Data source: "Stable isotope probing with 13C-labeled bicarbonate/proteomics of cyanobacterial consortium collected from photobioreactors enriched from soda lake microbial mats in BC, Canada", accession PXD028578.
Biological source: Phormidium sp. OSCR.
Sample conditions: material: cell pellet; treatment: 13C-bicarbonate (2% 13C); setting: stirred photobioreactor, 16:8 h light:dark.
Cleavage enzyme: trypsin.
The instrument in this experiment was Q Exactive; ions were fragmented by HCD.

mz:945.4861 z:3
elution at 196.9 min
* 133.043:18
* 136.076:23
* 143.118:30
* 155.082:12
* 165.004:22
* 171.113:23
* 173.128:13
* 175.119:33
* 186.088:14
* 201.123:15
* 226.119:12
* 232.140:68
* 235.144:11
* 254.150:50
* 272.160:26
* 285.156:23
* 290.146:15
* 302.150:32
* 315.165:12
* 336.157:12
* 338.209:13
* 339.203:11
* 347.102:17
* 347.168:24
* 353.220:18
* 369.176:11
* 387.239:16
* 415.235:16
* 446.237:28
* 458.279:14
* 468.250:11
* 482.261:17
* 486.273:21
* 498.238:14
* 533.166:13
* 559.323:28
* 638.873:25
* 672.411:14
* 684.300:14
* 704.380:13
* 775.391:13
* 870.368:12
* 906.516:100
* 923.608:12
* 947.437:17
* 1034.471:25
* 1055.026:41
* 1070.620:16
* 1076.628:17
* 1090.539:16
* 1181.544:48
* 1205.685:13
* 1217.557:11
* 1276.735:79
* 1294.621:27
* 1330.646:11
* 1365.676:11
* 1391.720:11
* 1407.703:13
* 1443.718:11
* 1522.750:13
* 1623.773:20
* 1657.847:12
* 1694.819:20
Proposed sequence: GITVNAVAPGFIATDMTDDLKSDEILK, 0.90
Molecular formula: C124H204N30O43S
Precursor error: -1.9 ppm
Residues the ladder does not order: G1-I2, V4-V7, P9-I12, M16-K21, S22-K27
Assignments:
* 133.043:18 <unknown>
* 136.076:23 <unknown>
* 143.118:30 <a2>
* 155.082:12 <unknown>
* 165.004:22 <unknown>
* 171.113:23 <b2>
* 173.128:13 <unknown>
* 175.119:33 <unknown>
* 186.088:14 <unknown>
* 201.123:15 <unknown>
* 226.119:12 <int(APG)>
* 232.140:68 <unknown>
* 235.144:11 <unknown>
* 254.150:50 <b3-H2O>
* 272.160:26 <b3>
* 285.156:23 <int(VNA)>
* 290.146:15 <unknown>
* 302.150:32 <int(PGF)>
* 315.165:12 <int(TVN)>
* 336.157:12 <unknown>
* 338.209:13 <unknown>
* 339.203:11 <int(AVAP)>
* 347.102:17 <unknown>
* 347.168:24 <unknown>
* 353.220:18 <b4-H2O>
* 369.176:11 <unknown>
* 387.239:16 <unknown>
* 415.235:16 <int(PGFI)>
* 446.237:28 <unknown>
* 458.279:14 <unknown>
* 468.250:11 <b5-NH3>
* 482.261:17 <unknown>
* 486.273:21 <int(PGFIA)>
* 498.238:14 <unknown>
* 533.166:13 <unknown>
* 559.323:28 <unknown>
* 638.873:25 <unknown>
* 672.411:14 <unknown>
* 684.300:14 <unknown>
* 704.380:13 <y6>
* 775.391:13 <unknown>
* 870.368:12 <unknown>
* 906.516:100 <unknown>
* 923.608:12 <unknown>
* 947.437:17 <unknown>
* 1034.471:25 <unknown>
* 1055.026:41 <y19(2+)>
* 1070.620:16 <unknown>
* 1076.628:17 <unknown>
* 1090.539:16 <y20(2+)>
* 1181.544:48 <unknown>
* 1205.685:13 <unknown>
* 1217.557:11 <unknown>
* 1276.735:79 <unknown>
* 1294.621:27 <unknown>
* 1330.646:11 <unknown>
* 1365.676:11 <unknown>
* 1391.720:11 <unknown>
* 1407.703:13 <y12>
* 1443.718:11 <unknown>
* 1522.750:13 <y13>
* 1623.773:20 <y14>
* 1657.847:12 <unknown>
* 1694.819:20 <y15>
Another precursor seems to contribute: YVTYAIFSGDASVLDDR, 2+, precursor 946.46. Ions: y1 175.12, y2 290.15, y7 775.39, y9 947.44, y10 1034.47, y11 1181.54, y12 1294.62